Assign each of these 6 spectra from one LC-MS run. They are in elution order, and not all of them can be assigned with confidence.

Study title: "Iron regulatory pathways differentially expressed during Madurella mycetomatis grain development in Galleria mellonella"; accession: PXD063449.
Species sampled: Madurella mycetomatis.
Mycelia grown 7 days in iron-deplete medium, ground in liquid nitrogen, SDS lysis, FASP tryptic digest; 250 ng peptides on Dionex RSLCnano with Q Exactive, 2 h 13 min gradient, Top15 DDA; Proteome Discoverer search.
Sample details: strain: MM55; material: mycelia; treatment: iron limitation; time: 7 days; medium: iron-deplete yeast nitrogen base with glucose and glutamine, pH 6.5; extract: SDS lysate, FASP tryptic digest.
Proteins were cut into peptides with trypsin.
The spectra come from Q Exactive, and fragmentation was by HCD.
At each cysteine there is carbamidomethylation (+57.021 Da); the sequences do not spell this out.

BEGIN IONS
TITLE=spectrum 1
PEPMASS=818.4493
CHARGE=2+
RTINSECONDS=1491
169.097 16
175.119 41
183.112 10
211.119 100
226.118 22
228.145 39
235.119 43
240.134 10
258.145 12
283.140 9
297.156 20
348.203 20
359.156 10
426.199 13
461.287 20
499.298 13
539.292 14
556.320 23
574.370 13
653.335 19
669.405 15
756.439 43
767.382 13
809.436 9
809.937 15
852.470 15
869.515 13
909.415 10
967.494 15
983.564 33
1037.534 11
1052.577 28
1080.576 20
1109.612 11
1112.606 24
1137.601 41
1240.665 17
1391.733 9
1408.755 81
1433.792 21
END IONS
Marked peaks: 169.097 PA internal, 175.119 y1, 211.119 b2-NH3, 226.118 PQ internal, 228.145 b2, 240.134 SLG-H2O internal, 258.145 SLG internal, 283.140 GPQ internal, 297.156 PAQ internal, 426.199 PAQE internal, 499.298 y4, 539.292 y5-NH3, 556.320 y5, 653.335 b6, 669.405 y6, 756.439 y7, 767.382 b7, 809.937 parent-NH3++, 869.515 y8, 967.494 b9, 983.564 y9, 1080.576 b10, 1109.612 a11, 1112.606 y10, 1137.601 b11, 1240.665 y11, 1391.733 y13-NH3, 1408.755 y13
Proposed sequence: ARPAQENISLGPQVR
Reliability: 0.99
Modified residues: none | Molecular formula: C69H118N24O22 | Observed mass: 1634.884 Da

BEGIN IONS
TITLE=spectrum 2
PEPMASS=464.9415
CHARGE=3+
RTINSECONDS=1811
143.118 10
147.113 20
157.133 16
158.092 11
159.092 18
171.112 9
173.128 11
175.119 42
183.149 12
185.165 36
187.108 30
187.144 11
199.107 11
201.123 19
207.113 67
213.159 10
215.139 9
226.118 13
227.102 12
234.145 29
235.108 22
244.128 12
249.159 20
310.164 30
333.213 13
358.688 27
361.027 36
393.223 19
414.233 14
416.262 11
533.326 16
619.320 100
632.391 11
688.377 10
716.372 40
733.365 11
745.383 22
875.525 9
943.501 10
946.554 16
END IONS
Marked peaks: 147.113 y1, 207.113 a2, 234.145 y2, 235.108 b2, 333.213 y3, 414.233 VADK internal, 533.326 y5, 632.391 y6, 875.525 y8, 946.554 y9
Proposed sequence: AYLVADKVTVVSK
Reliability: 0.99
Modified residues: none | Molecular formula: C64H109N15O19 | Observed mass: 1391.803 Da

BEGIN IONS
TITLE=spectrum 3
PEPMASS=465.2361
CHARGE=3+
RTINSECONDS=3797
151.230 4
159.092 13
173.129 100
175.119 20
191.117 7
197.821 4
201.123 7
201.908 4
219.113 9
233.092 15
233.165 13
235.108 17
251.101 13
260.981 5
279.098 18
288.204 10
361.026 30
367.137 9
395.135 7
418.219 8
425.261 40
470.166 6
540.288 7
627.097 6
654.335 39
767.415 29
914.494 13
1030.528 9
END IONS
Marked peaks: 173.129 a2, 175.119 y1, 201.123 b2, 251.101 YD-CO internal, 279.098 YD internal, 288.204 y2, 367.137 NDH internal, 425.261 y3, 540.288 y4, 654.335 y5, 767.415 y6
Proposed sequence: SIYDFLNDHLR isolated at M+1
Reliability: 0.99
Modified residues: none | Molecular formula: C63H93N17O19 | Observed mass: 1392.686 Da (M+1 peak)

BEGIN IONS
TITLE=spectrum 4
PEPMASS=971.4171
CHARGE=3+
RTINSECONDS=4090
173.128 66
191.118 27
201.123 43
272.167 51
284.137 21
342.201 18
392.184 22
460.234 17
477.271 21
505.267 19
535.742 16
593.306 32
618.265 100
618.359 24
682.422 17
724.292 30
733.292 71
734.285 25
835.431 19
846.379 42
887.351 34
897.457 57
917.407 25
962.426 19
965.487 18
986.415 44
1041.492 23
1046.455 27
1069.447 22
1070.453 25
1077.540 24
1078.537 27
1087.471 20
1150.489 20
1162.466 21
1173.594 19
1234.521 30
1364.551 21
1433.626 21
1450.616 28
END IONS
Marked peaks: 173.128 VT-CO internal, 201.123 VT internal, 272.167 y2, 618.265 y5, 724.292 b7, 733.292 y6, 846.379 y7, 887.351 b8, 917.407 y8, 986.415 b9, 1046.455 y9, 1069.447 b10-H2O, 1070.453 b10-H2O iso1, 1087.471 b10, 1234.521 b11, 1450.616 b13
Proposed sequence: HGLEDGDYVTFSEVEGMEALN[Deamidated]GCEPR
Reliability: 0.90
Modified residues: deamidation on N21 | Molecular formula: C122H182N32O47S2 | Observed mass: 2911.229 Da

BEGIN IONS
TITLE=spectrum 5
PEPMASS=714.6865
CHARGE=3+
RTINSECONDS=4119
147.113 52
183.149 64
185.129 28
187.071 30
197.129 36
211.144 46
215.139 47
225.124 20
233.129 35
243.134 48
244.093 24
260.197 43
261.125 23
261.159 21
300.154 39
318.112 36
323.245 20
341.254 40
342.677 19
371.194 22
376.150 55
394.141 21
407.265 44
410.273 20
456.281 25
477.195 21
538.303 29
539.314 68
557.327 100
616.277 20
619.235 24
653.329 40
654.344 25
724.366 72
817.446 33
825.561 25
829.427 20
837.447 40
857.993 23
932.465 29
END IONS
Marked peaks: 147.113 y1, 185.129 LA internal, 187.071 AD internal, 215.139 EL-CO internal, 225.124 EL-H2O internal, 243.134 EL internal, 244.093 DQ internal, 260.197 y2, 261.159 FI internal, 300.154 LAD internal, 318.112 ADM internal, 323.245 b3-H2O, 341.254 b3, 376.150 PYD internal, 394.141 DMF internal, 407.265 y3, 456.281 b4, 477.195 DTPY internal, 538.303 y4, 539.314 b5-H2O, 557.327 b5, 619.235 PYDQD internal, 653.329 y5, 724.366 y6, 817.446 b7, 837.447 y7, 932.465 b8
Proposed sequence: KLVDTPYDQDELADMFIK isolated at M+1
Reliability: 0.98
Modified residues: none | Molecular formula: C96H149N21O32S | Observed mass: 2141.038 Da (M+1 peak)

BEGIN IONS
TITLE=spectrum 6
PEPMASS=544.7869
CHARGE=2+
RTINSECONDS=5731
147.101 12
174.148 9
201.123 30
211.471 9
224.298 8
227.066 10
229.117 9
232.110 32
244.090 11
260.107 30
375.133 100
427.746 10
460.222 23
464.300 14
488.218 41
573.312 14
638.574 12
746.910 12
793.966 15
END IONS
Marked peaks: 201.123 DI-CO internal, 229.117 DI internal, 232.110 a2, 260.107 b2, 375.133 b3, 460.222 a4, 488.218 b4
Proposed sequence: CVDILQDIL
Reliability: 0.50
Could also be: anything else (prob. 0.50)
Observed mass: 1087.559 Da